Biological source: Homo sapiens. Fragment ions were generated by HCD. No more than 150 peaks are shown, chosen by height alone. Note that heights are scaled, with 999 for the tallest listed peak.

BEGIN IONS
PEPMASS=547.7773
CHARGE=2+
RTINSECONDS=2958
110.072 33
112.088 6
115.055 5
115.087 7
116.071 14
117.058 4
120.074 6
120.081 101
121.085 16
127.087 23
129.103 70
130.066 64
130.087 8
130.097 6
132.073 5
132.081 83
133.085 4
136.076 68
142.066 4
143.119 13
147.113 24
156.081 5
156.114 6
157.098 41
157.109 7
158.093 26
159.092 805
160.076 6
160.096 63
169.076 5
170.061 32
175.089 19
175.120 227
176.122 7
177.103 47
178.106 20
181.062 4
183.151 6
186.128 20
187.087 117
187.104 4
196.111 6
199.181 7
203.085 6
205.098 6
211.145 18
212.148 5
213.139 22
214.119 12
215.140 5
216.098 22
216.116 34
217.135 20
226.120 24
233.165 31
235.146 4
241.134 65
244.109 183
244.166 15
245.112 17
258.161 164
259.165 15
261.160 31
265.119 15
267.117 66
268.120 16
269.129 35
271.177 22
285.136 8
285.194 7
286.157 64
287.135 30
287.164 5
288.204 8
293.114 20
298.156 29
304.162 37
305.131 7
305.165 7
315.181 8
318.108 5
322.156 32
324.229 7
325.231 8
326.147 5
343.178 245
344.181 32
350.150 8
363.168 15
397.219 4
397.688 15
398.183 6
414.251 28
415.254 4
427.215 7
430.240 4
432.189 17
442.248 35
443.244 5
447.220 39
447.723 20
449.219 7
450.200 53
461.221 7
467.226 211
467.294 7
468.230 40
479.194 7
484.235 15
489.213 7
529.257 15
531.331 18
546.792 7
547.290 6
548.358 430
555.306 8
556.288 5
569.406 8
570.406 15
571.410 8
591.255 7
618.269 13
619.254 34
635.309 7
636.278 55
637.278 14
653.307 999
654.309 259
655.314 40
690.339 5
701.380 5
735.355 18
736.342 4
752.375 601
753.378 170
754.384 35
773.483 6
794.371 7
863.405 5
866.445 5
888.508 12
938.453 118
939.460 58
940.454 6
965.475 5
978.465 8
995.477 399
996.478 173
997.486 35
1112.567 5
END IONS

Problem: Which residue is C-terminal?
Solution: R (arginine).

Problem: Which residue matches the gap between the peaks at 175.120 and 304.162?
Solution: Delta = 129.042; match: glutamate (E) (residue mass 129.043).

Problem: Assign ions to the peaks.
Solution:
y1 +R: 175.120
y2 +E: 304.162
y3 +Y: 467.226
y4 +W: 653.307
y5 +V: 752.375
y6 +W: 938.453
y7 +G: 995.477
b2 +VG: 157.098
b3 +W: 343.178
b4 +V: 442.248
y1-H2O: 157.109
y1-NH3: 158.093
y2-NH3: 287.135
y3-H2O: 449.219
y3-NH3: 450.200
y4-NH3: 636.278
y5-NH3: 735.355
y6-NH3++: 461.221
a2: 129.103
a3: 315.181
a4: 414.251
int GW: 244.109
int WV-CO: 258.161
int YE-CO: 265.119
int WV: 286.157
int YE: 293.114
int WY-CO: 322.156
int WY: 350.150
int WYE: 479.194
int GWVW: 529.257
imm. R-NH3: 112.088
imm. Y: 136.076
imm. W: 159.092
imm. W 13C: 160.096
y1 13C: 176.122
int GW 13C: 245.112
int WV-CO 13C: 259.165
y2 13C: 305.165
b3 13C: 344.181
a4 13C: 415.254
y3 13C: 468.230
y4-NH3 13C: 637.278
y4 13C: 654.309
y4 13C2: 655.314
y5 13C: 753.378
y5 13C2: 754.384
y6 13C: 939.460
y7 13C: 996.478
y7 13C2: 997.486

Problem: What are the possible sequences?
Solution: VGWVWYER
Estimated probability: 99%
Runners-up: n/a